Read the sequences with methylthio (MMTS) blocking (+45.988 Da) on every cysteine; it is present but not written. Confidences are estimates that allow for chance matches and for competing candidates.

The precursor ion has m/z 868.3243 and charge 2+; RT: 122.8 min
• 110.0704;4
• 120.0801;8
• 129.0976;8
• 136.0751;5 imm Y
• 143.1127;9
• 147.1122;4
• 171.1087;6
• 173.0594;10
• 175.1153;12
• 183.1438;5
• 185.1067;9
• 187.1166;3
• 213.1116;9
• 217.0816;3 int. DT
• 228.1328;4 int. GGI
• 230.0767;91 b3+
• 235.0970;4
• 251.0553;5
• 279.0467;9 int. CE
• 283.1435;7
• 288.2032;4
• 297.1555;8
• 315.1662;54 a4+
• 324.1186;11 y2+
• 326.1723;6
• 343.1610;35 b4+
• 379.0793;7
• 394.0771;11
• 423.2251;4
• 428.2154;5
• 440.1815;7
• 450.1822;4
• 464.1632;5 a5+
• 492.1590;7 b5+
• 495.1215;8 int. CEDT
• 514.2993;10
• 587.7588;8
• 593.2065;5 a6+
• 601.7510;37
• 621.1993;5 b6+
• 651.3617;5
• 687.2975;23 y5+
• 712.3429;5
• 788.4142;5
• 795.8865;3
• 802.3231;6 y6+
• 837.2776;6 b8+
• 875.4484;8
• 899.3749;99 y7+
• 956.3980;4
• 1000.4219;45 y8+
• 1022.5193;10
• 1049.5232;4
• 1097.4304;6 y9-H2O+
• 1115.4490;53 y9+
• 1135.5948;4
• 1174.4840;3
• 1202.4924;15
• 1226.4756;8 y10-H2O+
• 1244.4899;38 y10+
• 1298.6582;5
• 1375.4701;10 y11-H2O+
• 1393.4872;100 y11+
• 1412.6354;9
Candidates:
1. DGGICEDTPDSYLCR 99%
Modified residues: only the fixed ones
Molecular formula: C68H106N18O27S4
Monoisotopic mass: 1734.6358 Da
Bond coverage: 9 of 14
From protein: VWFA domain-containing protein (HPBE_LOCUS5306, A0A3P8AHZ4)
Protein positions: 857-871
Organism: Heligmosomoides polygyrus
Neutral mass: 1734.634 Da
Stretches of unproven order: D1-G3, S11-L13, C14-R15

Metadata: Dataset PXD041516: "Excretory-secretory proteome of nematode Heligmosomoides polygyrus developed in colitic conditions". Species sampled: Heligmosomoides polygyrus bakeri. The peptides result from digestion with trypsin. MS/MS acquired on LTQ Orbitrap Elite.